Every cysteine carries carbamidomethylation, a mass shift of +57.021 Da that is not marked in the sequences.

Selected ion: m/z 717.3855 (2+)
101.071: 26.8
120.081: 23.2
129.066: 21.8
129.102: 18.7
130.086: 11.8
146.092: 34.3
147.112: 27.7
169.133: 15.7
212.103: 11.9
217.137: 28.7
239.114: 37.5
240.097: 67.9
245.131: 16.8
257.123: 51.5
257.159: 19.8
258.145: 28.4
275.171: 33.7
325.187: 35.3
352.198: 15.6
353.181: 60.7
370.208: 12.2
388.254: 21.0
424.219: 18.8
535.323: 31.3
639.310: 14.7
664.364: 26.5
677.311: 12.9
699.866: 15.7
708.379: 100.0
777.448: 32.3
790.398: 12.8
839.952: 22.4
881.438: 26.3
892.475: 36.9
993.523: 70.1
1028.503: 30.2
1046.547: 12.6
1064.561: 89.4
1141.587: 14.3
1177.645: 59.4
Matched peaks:
- y1, 147.11
- y2, 275.17
- y3, 388.25
- y4, 535.32
- y5, 664.36
- y6, 777.45
- y7, 892.48
- y8, 993.52
- y9, 1064.56
- y10, 1177.65
- b2, 257.12
- b3, 370.21
- y1-H2O, 129.10
- y1-NH3, 130.09
- y2-H2O, 257.16
- y2-NH3, 258.15
- y9-H2O, 1046.55
- b2-H2O, 239.11
- b2-NH3, 240.10
- b3-H2O, 352.20
- b3-NH3, 353.18
- b4-NH3, 424.22
- b6-H2O, 639.31
- b8-H2O, 881.44
- b9-H2O, 1028.50
- b10-H2O, 1141.59
- a1, 101.07
- precursor-H2O^2, 708.38
- immonium F, 120.08
Peptide call: QQIATDIEFIQK, probability 99%
Mods: none
Chemical formula: C64H104N16O21
Theoretical neutral mass: 1432.7562 Da
Explained intensity: 82%
Cleavages seen: 10 of 11

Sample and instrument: enzyme=trypsin. The instrument was Orbitrap Exploris 480, and the fragmentation method was HCD.